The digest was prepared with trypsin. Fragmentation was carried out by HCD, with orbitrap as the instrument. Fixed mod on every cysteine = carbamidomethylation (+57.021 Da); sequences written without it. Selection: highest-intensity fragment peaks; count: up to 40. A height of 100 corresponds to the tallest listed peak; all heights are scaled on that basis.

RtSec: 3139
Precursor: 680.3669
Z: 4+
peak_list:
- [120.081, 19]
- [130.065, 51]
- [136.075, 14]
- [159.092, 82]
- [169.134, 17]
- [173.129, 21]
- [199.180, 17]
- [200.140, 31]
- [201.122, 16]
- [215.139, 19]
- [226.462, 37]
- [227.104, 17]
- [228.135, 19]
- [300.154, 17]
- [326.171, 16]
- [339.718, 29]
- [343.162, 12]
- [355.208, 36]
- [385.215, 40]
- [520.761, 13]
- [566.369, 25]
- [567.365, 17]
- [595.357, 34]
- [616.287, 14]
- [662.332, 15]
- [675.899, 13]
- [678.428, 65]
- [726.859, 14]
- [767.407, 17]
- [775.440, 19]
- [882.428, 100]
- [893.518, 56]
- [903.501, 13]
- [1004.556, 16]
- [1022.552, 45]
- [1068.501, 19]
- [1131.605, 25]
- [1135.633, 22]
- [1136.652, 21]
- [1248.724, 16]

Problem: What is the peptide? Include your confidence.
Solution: DRLPIGDDWTTVTLLEGGTPLIHAK, probability 0.99

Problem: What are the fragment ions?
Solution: 355.208 = y(3) | 678.428 = y(6) | 339.718 = y(6)++ | 893.518 = y(9) | 1022.552 = y(10) | 1135.633 = y(11) | 1248.724 = y(12) | 775.440 = y(15)++ | 385.215 = b(3) | 595.357 = b(5) | 767.407 = b(7) | 882.428 = b(8) | 1068.501 = b(9) | 200.140 = y(2)-H2O | 201.122 = y(2)-NH3 | 1004.556 = y(10)-H2O | 726.859 = b(13)-H2O++ | 215.139 = internal TL | 300.154 = internal LEG | 159.092 = immonium W

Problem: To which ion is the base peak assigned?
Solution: m/z 882.428 is due to b(8), that is, the first 8 residues (DRLPIGDD), charge 1+.

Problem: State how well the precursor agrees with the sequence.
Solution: We calculate m/z 680.3670, so the error is -0.1 ppm.

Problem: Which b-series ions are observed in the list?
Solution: b3, b5, b7, b8 and b9.